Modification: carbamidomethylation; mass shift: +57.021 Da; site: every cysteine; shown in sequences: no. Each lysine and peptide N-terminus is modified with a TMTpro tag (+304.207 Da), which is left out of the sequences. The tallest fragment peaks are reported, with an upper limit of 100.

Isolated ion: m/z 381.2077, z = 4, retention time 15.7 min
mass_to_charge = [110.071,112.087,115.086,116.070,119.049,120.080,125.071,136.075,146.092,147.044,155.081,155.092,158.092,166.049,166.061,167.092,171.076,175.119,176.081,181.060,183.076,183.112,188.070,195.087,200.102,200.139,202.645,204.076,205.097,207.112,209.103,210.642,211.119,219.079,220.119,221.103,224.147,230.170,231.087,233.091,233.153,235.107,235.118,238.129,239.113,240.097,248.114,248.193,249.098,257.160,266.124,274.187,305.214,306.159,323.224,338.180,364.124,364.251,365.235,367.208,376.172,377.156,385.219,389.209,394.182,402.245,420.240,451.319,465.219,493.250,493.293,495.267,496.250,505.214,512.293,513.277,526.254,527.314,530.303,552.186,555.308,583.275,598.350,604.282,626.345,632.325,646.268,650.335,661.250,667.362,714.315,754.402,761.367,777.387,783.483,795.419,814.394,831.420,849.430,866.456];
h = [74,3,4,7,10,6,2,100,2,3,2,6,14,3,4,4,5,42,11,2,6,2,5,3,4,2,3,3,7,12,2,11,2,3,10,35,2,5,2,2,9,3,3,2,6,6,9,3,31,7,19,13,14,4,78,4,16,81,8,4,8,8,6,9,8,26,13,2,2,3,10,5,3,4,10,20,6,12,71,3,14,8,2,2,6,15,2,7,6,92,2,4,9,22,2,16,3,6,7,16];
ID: TSYAQHQQVR
ID confidence: high, 99%
Competing matches: none close
Mods: only the fixed ones
Theoretical neutral mass: 1520.8020 Da
Explained intensity: 49%
Bond coverage: 8 of 9
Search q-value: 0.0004
Precursor neutral mass: 1520.802 Da
Peak labels:
immonium H: 110.071
immonium R-NH3: 112.087
immonium Y: 136.075
y1-NH3: 158.092
y1: 175.119
internal-AQ: 200.102
internal-YA-CO: 207.112
internal-YA: 235.107
internal-QH-CO: 238.129
y2-NH3: 257.160
internal-QH: 266.124
y2: 274.187
whole tag: 305.214
y3-NH3: 385.219
internal-QHQ: 394.182
y3: 402.245
internal-AQHQ: 465.219
internal-HQQV: 493.250
b2: 493.293
y4-H2O: 512.293
y4-NH3: 513.277
y4: 530.303
y5-NH3: 650.335
y5: 667.362
y6: 795.419
y7-NH3: 849.430
y7: 866.456

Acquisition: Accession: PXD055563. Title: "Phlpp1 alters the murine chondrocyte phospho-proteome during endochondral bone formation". Derived from Mus musculus. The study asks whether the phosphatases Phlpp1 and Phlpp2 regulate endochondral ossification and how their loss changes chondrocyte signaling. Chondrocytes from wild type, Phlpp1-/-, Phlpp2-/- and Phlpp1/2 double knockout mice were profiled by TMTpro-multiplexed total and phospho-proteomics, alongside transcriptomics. Enzyme used for proteolysis: trypsin. Spectra were acquired on Orbitrap Fusion Lumos.